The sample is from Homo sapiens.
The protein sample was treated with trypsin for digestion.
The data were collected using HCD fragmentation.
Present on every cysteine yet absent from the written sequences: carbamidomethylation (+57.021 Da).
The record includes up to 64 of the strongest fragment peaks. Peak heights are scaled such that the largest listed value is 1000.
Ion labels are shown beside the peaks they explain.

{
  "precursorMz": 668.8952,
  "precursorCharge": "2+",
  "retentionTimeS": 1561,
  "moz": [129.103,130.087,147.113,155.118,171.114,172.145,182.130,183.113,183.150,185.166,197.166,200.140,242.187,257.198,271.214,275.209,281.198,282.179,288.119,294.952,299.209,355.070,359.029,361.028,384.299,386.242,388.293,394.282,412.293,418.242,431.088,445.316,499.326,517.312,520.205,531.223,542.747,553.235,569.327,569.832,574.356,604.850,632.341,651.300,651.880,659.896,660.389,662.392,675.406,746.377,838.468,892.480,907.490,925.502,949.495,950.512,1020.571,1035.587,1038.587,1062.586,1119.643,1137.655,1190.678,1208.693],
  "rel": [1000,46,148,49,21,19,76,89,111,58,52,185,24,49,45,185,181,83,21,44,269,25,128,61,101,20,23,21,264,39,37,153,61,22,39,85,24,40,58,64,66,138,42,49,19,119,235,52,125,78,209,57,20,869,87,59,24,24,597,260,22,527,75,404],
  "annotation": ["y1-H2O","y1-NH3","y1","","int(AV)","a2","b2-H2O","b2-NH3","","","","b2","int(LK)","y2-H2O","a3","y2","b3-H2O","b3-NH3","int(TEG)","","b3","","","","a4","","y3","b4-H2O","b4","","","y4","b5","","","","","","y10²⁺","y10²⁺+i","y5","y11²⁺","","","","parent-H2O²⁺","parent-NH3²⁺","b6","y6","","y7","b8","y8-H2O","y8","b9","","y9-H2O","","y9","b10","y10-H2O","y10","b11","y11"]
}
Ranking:
* KAVISYTEGLKK (0.99)
Calculated mass: 1335.7762 Da
Precursor mass error: -0.3 ppm
Matched intensity: 86%
Measured neutral mass: 1335.776 Da
Order not shown by the fragments: none